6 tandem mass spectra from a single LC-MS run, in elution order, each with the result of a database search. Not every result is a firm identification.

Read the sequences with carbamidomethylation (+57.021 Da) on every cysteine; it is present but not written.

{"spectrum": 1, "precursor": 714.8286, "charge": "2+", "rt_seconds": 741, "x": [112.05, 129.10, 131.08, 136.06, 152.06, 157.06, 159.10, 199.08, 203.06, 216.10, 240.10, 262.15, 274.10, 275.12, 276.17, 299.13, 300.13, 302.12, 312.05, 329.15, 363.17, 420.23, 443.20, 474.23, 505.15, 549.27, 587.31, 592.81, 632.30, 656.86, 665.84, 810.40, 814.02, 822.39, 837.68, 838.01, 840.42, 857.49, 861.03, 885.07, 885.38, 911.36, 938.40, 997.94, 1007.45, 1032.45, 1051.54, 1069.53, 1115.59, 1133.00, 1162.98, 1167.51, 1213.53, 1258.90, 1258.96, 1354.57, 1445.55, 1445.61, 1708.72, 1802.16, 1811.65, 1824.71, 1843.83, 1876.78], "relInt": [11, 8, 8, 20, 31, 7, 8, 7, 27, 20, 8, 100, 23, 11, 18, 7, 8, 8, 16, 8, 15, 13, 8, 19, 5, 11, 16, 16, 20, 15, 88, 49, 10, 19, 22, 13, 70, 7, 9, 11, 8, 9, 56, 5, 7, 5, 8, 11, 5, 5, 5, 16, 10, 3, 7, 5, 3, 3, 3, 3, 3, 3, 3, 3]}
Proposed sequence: SQFKPSS(+79.97)LPDSR
Estimated confidence: likely
Other candidates: SQFKPS(+79.97)SLPDSR (long shot)
What each peak is for the leading candidate:
* 216.10 = b(2)
* 262.15 = y(2)
* 276.17 = internal-FK
* 363.17 = b(3)
* 474.23 = y(4)
* 587.31 = y(5)
* 665.84 = parent-H3PO4²⁺
* 840.42 = y(8)-H3PO4
* 938.40 = y(8)
* 1069.53 = b(10)-H3PO4
* 1115.59 = y(10)-H3PO4
* 1167.51 = b(10)

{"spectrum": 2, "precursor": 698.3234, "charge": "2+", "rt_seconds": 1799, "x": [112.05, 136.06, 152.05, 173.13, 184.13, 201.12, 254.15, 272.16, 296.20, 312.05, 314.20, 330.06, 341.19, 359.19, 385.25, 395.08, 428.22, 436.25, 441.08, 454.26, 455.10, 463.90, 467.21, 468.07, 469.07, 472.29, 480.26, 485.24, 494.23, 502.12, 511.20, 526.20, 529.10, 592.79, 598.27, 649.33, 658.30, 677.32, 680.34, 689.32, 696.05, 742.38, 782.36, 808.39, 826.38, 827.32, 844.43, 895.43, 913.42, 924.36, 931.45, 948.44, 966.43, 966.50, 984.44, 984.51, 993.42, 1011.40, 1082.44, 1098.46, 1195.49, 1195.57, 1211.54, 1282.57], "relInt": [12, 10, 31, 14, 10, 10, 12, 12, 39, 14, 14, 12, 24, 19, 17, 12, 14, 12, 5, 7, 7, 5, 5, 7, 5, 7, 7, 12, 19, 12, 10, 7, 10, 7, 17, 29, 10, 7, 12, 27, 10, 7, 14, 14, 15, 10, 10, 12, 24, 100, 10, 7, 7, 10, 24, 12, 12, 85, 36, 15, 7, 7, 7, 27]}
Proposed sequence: ISLASPAETS(+79.97)PDK
Estimated confidence: near certain
Other candidates: none close
Elemental formula: C56H95N14O25P
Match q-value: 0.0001
Protein match: Actin-related protein 9 (ARP9, Q9LSW2)
What each peak is:
* 173.13 = a(2)
* 201.12 = b(2)
* 254.15 = internal-SLA-H2O
* 272.16 = internal-SLA
* 296.20 = b(3)-H2O
* 314.20 = b(3)
* 341.19 = y(3)-H2O
* 359.19 = y(3)
* 385.25 = b(4)
* 428.22 = y(4)-H3PO4
* 454.26 = b(5)-H2O
* 526.20 = y(4)
* 592.79 = y(12)-H3PO4²⁺
* 598.27 = y(11)²⁺
* 649.33 = parent-H3PO4²⁺
* 658.30 = y(6)-H3PO4
* 689.32 = parent-H2O²⁺
* 826.38 = y(8)-H3PO4
* 827.32 = y(7)
* 913.42 = y(9)-H3PO4
* 924.36 = y(8)
* 1011.40 = y(9)
* 1082.44 = y(10)
* 1282.57 = y(12)

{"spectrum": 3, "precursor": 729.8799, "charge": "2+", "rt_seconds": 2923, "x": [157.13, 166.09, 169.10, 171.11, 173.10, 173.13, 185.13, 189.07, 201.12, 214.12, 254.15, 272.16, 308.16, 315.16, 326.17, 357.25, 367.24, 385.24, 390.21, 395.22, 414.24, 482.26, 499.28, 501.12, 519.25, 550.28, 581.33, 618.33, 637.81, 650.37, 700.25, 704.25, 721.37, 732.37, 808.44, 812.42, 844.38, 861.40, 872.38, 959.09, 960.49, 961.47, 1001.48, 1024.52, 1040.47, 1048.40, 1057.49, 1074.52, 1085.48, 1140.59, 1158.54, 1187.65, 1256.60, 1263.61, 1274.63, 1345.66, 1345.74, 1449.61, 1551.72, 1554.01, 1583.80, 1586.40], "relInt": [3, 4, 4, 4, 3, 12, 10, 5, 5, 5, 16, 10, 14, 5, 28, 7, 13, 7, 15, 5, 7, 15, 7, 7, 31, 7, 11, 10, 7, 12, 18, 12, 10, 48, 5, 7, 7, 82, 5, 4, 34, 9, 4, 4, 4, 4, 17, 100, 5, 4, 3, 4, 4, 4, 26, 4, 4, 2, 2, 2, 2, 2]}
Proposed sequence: LASINVENVETNR
Estimated confidence: near certain
Other candidates: none close
Elemental formula: C60H103N19O23
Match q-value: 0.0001
What each peak is:
* 157.13 = a(2)
* 185.13 = b(2)
* 254.15 = b(3)-H2O
* 272.16 = b(3)
* 315.16 = internal-SIN
* 367.24 = b(4)-H2O
* 385.24 = b(4)
* 390.21 = y(3)
* 414.24 = internal-SINV
* 482.26 = b(5)-NH3
* 499.28 = b(5)
* 519.25 = y(4)
* 581.33 = b(6)-NH3
* 618.33 = y(5)
* 637.81 = y(11)²⁺
* 721.37 = parent-NH3²⁺
* 732.37 = y(6)
* 844.38 = y(7)-NH3
* 861.40 = y(7)
* 960.49 = y(8)
* 1057.49 = y(9)-NH3
* 1074.52 = y(9)
* 1256.60 = y(11)-H2O
* 1274.63 = y(11)
* 1345.66 = y(12)

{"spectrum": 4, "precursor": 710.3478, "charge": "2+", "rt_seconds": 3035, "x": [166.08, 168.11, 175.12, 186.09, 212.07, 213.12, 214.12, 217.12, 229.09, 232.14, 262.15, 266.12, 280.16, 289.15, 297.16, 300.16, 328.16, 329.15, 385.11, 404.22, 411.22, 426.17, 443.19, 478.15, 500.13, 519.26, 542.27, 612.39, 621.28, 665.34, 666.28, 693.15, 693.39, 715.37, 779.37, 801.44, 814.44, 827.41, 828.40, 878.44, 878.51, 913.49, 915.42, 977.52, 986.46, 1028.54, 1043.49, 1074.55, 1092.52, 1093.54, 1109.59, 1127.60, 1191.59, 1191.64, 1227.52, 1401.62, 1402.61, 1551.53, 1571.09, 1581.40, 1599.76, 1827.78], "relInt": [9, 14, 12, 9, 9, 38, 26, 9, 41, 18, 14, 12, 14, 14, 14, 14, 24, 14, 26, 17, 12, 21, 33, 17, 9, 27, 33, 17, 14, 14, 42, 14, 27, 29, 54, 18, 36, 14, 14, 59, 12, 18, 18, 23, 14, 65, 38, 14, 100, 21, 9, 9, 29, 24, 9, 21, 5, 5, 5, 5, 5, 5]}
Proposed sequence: NNVDVVIM(+15.99)DTAGR
Estimated confidence: near certain
Other candidates: none close
Elemental formula: C57H98N18O22S
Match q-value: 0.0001
What each peak is:
* 175.12 = y(1)
* 212.07 = b(2)-NH3
* 229.09 = b(2)
* 232.14 = y(2)
* 328.16 = b(3)
* 404.22 = y(4)
* 426.17 = b(4)-NH3
* 443.19 = b(4)
* 519.26 = y(5)
* 542.27 = b(5)
* 666.28 = y(6)
* 715.37 = y(7)-CH4SO
* 779.37 = y(7)
* 814.44 = y(8)-CH4SO
* 878.44 = y(8)
* 977.52 = y(9)
* 1028.54 = y(10)-CH4SO
* 1074.55 = y(10)-H2O
* 1092.52 = y(10)
* 1127.60 = y(11)-CH4SO
* 1191.59 = y(11)

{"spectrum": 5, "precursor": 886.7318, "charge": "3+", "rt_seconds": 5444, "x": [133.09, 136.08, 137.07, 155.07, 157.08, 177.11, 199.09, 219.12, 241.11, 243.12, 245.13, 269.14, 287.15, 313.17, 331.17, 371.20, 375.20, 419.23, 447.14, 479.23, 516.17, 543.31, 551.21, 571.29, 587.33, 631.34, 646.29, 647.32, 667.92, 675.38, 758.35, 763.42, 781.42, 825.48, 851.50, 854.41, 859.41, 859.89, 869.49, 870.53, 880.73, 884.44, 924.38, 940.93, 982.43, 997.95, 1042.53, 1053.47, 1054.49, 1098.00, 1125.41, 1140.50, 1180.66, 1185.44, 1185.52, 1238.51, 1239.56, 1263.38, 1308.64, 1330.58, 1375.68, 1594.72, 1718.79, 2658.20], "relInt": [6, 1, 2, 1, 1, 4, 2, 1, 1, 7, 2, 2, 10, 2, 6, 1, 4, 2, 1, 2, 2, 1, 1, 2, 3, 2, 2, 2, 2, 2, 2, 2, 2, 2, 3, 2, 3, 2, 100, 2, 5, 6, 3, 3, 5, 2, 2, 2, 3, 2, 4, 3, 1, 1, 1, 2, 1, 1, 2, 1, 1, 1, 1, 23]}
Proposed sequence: QSM(+15.99)TSLNYPFYAVSAPAS(+79.97)PTHHR
Estimated confidence: likely
Other candidates: QSM(+15.99)TSLNYPFYAVSAPASPT(+79.97)HHR (long shot)
What each peak is for the leading candidate:
* 136.08 = immonium Y
* 551.21 = b(5)
* 571.29 = y(11)-H3PO4²⁺
* 646.29 = b(6)-H2O
* 859.41 = y(15)²⁺
* 880.73 = parent-H2O³⁺
* 884.44 = y(8)-H3PO4
* 924.38 = b(8)-NH3
* 940.93 = y(16)²⁺
* 982.43 = y(8)
* 997.95 = y(17)²⁺
* 1042.53 = y(10)-H3PO4
* 1053.47 = y(9)
* 1054.49 = y(18)²⁺
* 1098.00 = y(19)²⁺
* 1140.50 = y(10)
* 1185.52 = b(10)
* 1239.56 = y(11)
* 1330.58 = b(11)-H2O
* 1375.68 = y(13)-H3PO4
* 2658.20 = parent

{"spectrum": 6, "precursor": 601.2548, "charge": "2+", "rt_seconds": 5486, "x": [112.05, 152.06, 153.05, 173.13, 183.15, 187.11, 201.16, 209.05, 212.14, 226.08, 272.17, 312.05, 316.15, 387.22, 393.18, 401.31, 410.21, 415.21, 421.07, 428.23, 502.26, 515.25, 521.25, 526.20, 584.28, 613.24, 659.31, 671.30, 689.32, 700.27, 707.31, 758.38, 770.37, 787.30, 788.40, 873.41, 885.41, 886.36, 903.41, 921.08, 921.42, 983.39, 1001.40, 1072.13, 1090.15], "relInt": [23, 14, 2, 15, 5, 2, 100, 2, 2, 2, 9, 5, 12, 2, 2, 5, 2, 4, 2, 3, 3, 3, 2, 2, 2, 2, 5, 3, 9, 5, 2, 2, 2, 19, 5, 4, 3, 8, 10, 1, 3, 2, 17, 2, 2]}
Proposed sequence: SIDVSSSSS(+79.97)PR
Estimated confidence: likely
Other candidates: SIDVSSSS(+79.97)SPR (long shot)
What each peak is for the leading candidate:
* 173.13 = a(2)
* 272.17 = y(2)
* 316.15 = b(3)
* 415.21 = b(4)
* 428.23 = y(4)-H3PO4
* 502.26 = b(5)
* 515.25 = y(5)-H3PO4
* 526.20 = y(4)
* 613.24 = y(5)
* 689.32 = y(7)-H3PO4
* 700.27 = y(6)
* 787.30 = y(7)
* 788.40 = y(8)-H3PO4
* 886.36 = y(8)
* 903.41 = y(9)-H3PO4
* 983.39 = y(9)-H2O
* 1001.40 = y(9)

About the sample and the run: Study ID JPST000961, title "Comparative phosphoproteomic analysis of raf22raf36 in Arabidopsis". Derived from Arabidopsis thaliana. For digestion, trypsin was used. The measurements were made on TripleTOF 5600.